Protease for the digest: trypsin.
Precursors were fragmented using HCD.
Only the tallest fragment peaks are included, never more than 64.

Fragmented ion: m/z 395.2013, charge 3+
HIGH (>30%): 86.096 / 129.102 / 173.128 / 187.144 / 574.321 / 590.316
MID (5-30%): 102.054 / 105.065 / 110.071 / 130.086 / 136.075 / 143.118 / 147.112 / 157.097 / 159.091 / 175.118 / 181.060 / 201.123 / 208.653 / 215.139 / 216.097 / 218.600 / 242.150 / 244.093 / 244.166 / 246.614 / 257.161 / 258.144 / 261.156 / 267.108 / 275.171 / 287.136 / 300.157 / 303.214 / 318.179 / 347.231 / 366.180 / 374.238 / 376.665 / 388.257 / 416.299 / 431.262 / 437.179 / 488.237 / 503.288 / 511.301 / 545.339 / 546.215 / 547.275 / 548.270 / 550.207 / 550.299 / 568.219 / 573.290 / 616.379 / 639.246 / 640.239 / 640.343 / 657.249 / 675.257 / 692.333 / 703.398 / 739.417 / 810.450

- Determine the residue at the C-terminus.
  Arginine, i.e. R.

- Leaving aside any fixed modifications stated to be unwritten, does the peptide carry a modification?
  Yes. Modification list: cyclisation to pyroglutamate on the N-terminus.

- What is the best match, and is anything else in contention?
  [Gln->pyro-Glu]-QTHSMAELKR (0.99)

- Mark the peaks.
  Imm-L/I (86.096), y1 (175.118), b6 (639.246), y2 (303.214), y3 (416.299), Imm-H (110.071), b4 (437.179), y5 (616.379), y3^2+ (208.653), b5 (568.219), y4 (545.339), b5-H2O (550.207), Imm-E (102.054)

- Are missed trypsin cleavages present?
  Missed cleavages: 1; C-terminal to K9.

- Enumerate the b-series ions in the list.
  b4, b5 and b6.